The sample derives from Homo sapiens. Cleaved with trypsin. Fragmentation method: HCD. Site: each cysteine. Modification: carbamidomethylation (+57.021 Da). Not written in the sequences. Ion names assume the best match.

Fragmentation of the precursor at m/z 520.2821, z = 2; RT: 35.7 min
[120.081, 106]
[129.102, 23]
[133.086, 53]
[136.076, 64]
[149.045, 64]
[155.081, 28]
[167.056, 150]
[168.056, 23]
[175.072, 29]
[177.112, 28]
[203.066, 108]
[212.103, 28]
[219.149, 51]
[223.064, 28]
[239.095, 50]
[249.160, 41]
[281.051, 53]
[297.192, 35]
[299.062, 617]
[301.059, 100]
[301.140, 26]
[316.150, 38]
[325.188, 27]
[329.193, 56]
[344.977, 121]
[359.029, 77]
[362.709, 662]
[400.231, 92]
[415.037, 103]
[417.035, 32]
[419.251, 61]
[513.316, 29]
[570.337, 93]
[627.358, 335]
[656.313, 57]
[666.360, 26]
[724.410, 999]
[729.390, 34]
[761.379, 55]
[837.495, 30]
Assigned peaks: y3 +GPR (329.193), y4 +A (400.231), y5 +L (513.316), y6 +G (570.337), y7 +G (627.358), y8 +P (724.410), y8++ (362.709), y9 +L (837.495), y9++ (419.251), b2 +SD (203.066), b3 +L (316.150), a2 (175.072), int. PG (155.081), int. PGG (212.103), int. LPGG (325.188)
Peptide: SDLPGGLAGPR (prob. 99%)
Chemical formula: C44H74N14O15
Calculated monoisotopic mass: 1038.5458 Da
Matched intensity: 56%
Protein: Myocyte-specific enhancer factor 2B (MEF2B, Q02080)
Position in protein: 209-219
Protein's organism: Homo sapiens
Measured neutral mass: 1038.550 Da
Residues whose order the peaks leave open: S1-D2, G9-R11